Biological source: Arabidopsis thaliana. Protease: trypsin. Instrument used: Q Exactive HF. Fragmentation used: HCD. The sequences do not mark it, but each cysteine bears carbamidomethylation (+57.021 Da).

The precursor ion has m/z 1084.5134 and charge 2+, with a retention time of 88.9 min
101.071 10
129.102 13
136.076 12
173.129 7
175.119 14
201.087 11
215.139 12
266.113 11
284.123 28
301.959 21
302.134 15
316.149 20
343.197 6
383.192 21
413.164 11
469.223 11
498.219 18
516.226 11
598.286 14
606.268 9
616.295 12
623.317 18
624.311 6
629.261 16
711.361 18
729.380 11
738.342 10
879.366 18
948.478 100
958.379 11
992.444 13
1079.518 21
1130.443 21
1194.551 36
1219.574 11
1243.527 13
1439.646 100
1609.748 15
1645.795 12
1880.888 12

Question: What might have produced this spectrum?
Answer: TLQSEGLPVLGDASESDYMR (confidence 99%)

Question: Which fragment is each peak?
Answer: y1 +R 175.12, y3 +YM 469.22, y10 1130.44, y11 +L 1243.53, y13 +PV 1439.65, y15 +GL 1609.75, b2 +TL 215.14, b3 +Q 343.20, b6 +SEG 616.30, b7 +L 729.38, b6-H2O 598.29, b7-H2O 711.36, imm. Q 101.07, imm. Y 136.08

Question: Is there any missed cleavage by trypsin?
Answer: No, none.